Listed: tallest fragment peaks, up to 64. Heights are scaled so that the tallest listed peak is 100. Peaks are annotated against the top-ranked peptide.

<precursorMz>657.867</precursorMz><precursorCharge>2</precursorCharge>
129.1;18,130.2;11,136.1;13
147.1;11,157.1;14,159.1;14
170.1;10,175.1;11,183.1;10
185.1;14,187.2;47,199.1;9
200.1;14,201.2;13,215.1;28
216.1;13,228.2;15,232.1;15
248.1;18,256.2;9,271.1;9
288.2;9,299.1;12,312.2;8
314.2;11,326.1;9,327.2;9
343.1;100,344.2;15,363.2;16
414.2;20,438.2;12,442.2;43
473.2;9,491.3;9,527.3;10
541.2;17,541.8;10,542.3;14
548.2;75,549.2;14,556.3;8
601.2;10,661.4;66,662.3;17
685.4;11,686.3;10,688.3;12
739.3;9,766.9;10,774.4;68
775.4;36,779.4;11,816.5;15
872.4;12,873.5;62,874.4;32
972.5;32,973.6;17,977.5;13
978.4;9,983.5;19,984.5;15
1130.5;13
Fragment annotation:
- 147.1: y1 +K
- 248.1: y2 +T
- 363.2: y3 +D
- 491.3: y4 +Q
- 548.2: y5 +G
- 661.4: y6 +I
- 774.4: y7 +I
- 873.5: y8 +V
- 972.5: y9 +V
- 215.1: b2 +DV
- 343.1: b3 +Q
- 442.2: b4 +V
- 541.2: b5 +V
- 129.1: y1-H2O
- 326.1: b3-NH3
- 187.2: a2
- 414.2: a4
- 549.2: y5 M+1
- 662.3: y6 M+1
- 775.4: y7 M+1
- 874.4: y8 M+1
- 973.6: y9 M+1
Proposed peptide: DVQVVIIGQDTK, probability 0.99
Share of listed intensity explained: 61% | Backbone bonds with an ion: 10 of 11 | Protein match: Flavin reductase-like, FMN-binding (Tery_0770, Q117X8) | Location: 9-20 | Protein's organism: Trichodesmium erythraeum | Precursor neutral mass: 1313.719 Da | Order not shown by the fragments: D1-V2

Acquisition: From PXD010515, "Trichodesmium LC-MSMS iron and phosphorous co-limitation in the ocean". In terms of species, the sample is from Trichodesmium erythraeum IMS101. Recorded for this sample: strain: IMS101. Digestion: trypsin. The experiment used Orbitrap Fusion as its mass spectrometer. Fragments were measured at unit resolution, so match them within 0.5 m/z.